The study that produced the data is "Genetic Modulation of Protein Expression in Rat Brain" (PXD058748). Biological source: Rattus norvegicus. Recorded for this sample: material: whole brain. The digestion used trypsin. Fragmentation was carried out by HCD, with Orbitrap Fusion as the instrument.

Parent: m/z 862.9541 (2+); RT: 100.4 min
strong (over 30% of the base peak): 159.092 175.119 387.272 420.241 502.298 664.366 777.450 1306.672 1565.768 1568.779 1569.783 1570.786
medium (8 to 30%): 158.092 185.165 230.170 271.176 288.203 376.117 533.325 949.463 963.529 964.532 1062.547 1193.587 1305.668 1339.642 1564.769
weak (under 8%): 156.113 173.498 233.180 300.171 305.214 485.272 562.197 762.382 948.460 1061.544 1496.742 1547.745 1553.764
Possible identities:
1. [+304.2071]-DLMLWMEDVIR, 0.99
Error: -1.5 ppm | Bond coverage: 9 of 10 | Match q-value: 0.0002 | Neutral mass: 1723.894 Da | Order taken from the database: M6-E7
Peak assignments: y1-NH3 158.092, imm. W 159.092, y1 175.119, y2-NH3 271.176, y2 288.203, int. LW 300.171, tag ion 305.214, int. MED 376.117, y3 387.272, b1 420.241, y4-NH3 485.272, y4 502.298, b2 533.325, int. WMED 562.197, b3 664.366, y6 762.382, b4 777.450, y7 948.460, b5 963.529, b5 M+1 964.532, y8 1061.544, y10 1305.668